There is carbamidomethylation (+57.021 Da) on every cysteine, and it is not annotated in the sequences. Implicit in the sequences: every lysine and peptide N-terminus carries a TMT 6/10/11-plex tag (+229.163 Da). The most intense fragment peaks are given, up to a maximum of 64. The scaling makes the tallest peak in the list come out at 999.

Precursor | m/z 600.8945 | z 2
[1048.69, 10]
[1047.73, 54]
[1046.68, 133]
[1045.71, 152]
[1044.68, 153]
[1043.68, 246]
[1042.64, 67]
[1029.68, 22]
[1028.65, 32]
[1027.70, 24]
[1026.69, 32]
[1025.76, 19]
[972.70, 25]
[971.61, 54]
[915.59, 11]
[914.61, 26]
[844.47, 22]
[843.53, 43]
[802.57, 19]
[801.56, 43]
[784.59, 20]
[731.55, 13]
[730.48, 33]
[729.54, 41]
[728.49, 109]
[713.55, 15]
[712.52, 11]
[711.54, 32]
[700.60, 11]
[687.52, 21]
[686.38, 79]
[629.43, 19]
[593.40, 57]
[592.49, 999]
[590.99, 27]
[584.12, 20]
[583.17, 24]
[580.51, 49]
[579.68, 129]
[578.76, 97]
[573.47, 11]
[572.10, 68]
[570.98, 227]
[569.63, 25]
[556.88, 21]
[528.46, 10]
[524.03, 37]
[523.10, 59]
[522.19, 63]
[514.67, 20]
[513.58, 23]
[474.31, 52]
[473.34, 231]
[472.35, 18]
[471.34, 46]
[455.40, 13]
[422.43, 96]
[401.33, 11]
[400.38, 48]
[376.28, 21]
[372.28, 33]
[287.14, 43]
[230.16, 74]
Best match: GLATRPK (almost certain)
Elemental formula: C48[13C]8H99N13[15N]2O13; Calculated monoisotopic mass: 1199.7756 Da; Explained intensity: 19%; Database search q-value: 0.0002; From protein: Bicarbonate transport ATP-binding protein CmpC (cmpC, Q55107); Protein positions: 152-158; Taxon: Synechococcus elongatus; Measured neutral mass: 1199.774 Da; Residues whose order the peaks leave open: none
Annotated peaks: 473.34 -> y2 | 728.49 -> b5 | 474.31 -> y2 13C | 400.38 -> b2 | 471.34 -> b3 | 801.56 -> y5 | 287.14 -> b1 | 729.54 -> b5 13C | 372.28 -> a2 | 711.54 -> b5-NH3 | 914.61 -> y6 | 376.28 -> y1 | 629.43 -> y3 | 802.57 -> y5 13C | 472.35 -> b3 13C | 915.59 -> y6 13C | 401.33 -> b2 13C

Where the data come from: Taxonomy: Synechococcus elongatus PCC 7942 = FACHB-805. Protease for the digest: trypsin. The mass spectrometer used was Orbitrap Fusion Lumos, with CID as the fragmentation method. Low-resolution MS/MS; allow 0.5 m/z on fragment masses.